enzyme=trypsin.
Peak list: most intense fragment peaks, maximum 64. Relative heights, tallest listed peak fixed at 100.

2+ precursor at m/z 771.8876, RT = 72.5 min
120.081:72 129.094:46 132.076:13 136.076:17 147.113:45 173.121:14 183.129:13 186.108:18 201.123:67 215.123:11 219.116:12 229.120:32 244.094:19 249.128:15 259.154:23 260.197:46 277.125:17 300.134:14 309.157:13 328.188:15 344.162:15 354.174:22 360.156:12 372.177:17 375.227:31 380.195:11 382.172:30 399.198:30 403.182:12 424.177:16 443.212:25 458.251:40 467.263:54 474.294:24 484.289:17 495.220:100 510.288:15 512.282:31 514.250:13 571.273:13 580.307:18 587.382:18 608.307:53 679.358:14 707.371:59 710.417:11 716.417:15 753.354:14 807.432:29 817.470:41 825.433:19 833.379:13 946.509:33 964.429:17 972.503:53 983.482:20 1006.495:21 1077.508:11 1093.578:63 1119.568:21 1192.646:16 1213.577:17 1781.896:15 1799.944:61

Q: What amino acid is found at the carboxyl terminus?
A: K, that is, lysine.

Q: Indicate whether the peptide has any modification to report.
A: No, none.

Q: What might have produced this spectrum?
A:
1. DIDQVFDSISYLK, confident, 99%

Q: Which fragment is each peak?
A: y1 147.11 | y2 260.20 | y4 510.29 | y6 710.42 | y7 825.43 | y8 972.50 | b2 229.12 | b5 571.27 | y7-H2O 807.43 | a2 201.12 | int. DSIS 403.18 | imm F 120.08 | imm Y 136.08
Likely also present: GAGNVIPPNADLVFETELVDIK (3+, m/z 771.08): b5 399.20 | y4 474.29 | b6 512.28 | y6 716.42 | y7 817.47 | y8 946.51 | b11 1006.50 | y9 1093.58 | y10 1192.65 | y16 1799.94